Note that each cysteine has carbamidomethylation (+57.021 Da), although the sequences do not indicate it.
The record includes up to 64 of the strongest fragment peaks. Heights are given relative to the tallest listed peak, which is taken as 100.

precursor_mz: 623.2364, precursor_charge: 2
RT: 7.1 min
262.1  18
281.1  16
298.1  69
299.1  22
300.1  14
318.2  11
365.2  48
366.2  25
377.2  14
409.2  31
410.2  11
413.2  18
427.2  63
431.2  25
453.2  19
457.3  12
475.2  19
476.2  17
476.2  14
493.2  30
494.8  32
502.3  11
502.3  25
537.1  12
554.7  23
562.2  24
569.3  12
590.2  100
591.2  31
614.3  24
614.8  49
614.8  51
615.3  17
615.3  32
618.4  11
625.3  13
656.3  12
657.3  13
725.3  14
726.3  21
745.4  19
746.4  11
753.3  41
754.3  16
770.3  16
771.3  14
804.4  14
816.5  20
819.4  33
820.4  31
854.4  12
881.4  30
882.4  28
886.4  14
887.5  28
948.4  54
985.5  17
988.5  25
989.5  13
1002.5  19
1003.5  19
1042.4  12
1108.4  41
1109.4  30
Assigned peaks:
* 493.2 = y4
* 656.3 = y5
* 819.4 = y6
* 948.4 = y7
* 1108.4 = y8
* 554.7 = y8++
* 298.1 = b2
* 427.2 = b3
* 590.2 = b4
* 753.3 = b5
* 1042.4 = b7
* 409.2 = b3-H2O
* 562.2 = a4
* 725.3 = a5
* 854.4 = a6
* 614.3 = precursor-H2O++
* 410.2 = b3-H2O isotope
* 591.2 = b4 isotope
* 754.3 = b5 isotope
* 1109.4 = y8 isotope
Candidates:
- HCEYYQ(deam)CGK (0.85)
Modifications: deamidation on Q6
Intensity explained: 42%
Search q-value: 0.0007
Precursor neutral mass: 1244.458 Da
Residues the ladder does not order: Q6-C7, G8-K9

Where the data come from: The origin of the sample is Saccharomyces cerevisiae. Recorded for this sample: strain: BY4741; material: isolated vacuoles; genotype: vps35 deletion; time: stationary phase. Digestion protease: trypsin. Fragment masses are of low resolution, good to about 0.5 m/z.